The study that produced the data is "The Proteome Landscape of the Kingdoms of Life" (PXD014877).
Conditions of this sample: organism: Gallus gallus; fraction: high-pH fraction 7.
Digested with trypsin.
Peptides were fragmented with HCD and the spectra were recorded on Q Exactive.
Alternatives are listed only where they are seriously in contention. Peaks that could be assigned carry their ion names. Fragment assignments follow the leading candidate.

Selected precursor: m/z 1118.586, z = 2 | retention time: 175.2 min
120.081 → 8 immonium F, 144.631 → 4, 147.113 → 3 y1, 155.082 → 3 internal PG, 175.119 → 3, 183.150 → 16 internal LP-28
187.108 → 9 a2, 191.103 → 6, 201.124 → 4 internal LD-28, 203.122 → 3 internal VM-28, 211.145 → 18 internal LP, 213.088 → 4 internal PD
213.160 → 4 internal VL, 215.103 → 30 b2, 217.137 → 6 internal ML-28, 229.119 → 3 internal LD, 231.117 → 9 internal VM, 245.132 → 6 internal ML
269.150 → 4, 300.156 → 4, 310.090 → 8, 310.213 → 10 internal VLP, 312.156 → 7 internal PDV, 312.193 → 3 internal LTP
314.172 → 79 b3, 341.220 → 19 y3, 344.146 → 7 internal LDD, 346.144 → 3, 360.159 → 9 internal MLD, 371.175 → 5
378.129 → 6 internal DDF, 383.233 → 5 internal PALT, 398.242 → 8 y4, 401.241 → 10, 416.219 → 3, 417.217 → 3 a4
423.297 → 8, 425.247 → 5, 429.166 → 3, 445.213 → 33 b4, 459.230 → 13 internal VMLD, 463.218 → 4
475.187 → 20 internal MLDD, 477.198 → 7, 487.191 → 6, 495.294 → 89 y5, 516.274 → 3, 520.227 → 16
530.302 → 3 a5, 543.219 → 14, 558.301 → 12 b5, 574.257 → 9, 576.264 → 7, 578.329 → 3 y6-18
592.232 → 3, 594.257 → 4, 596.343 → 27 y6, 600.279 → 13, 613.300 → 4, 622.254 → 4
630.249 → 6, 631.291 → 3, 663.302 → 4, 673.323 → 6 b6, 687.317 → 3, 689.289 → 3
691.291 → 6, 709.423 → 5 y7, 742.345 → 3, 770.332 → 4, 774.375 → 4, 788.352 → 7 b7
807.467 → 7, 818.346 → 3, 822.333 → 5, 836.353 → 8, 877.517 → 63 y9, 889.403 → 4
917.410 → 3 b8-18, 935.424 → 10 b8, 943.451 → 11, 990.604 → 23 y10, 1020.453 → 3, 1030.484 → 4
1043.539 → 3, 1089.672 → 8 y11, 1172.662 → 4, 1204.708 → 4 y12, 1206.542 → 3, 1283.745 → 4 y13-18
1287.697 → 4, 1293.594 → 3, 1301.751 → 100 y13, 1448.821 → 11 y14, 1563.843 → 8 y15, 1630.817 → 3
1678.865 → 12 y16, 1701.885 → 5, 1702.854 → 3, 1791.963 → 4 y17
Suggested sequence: DVVMLDDFPDVLPALTPGPPK, 99%
Molecular formula: C103H162N22O31S; Share of listed intensity explained: 73%; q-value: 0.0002; Source protein: RNA polymerase II associated protein 1 (RPAP1, A0A8V0ZBS1); Order taken from the database: D1-V2, P13-A14